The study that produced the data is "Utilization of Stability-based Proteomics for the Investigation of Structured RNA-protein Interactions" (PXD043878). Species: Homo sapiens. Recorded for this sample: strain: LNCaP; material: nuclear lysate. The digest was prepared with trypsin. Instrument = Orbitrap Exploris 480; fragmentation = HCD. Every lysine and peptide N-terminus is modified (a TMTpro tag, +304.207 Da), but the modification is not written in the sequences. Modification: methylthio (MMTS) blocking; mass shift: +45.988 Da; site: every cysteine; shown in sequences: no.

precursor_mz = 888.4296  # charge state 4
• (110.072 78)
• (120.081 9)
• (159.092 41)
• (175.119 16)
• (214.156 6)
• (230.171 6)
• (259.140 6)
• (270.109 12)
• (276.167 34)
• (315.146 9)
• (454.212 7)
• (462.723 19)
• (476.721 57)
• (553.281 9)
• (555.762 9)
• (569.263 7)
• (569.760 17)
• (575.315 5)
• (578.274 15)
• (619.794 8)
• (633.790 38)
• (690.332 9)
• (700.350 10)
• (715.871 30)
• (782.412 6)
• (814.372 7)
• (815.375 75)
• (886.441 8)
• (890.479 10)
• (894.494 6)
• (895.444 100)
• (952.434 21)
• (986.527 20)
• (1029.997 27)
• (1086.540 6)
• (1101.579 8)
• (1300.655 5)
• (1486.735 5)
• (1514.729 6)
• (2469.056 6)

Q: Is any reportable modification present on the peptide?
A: Modifications to report: none.

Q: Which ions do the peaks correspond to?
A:
y16++ 895.44
Imm-H 110.07
b4 815.38
b5++ 476.72
Imm-W 159.09
b7++ 633.79
y2 276.17
y13++ 715.87
y19++ 1030.00
b5 952.43
y9 986.53
b6++ 569.76
y1 175.12
int(PGD) 270.11
b3 700.35
b2 553.28
Imm-F 120.08
b8++ 690.33
int(WQ) 315.15
y16-H2O++ 886.44
b1 454.21
y2-NH3 259.14
y20++ 1086.54
y5 575.32

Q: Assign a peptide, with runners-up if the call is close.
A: CVFDHWQILPGDPFDNSSRPSQVVAETR
Match probability: 99%
Could also be: none

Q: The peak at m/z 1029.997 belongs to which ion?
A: Peak m/z 1029.997 -> y19++: the last 19 residues (PGDPFDNSSRPSQVVAETR), charge 2+.

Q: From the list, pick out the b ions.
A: b1, b2, b3, b4, b5, b6, b7 and b8.

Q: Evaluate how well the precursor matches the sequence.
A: With a calculated m/z of 888.4346, the error comes to -5.7 ppm.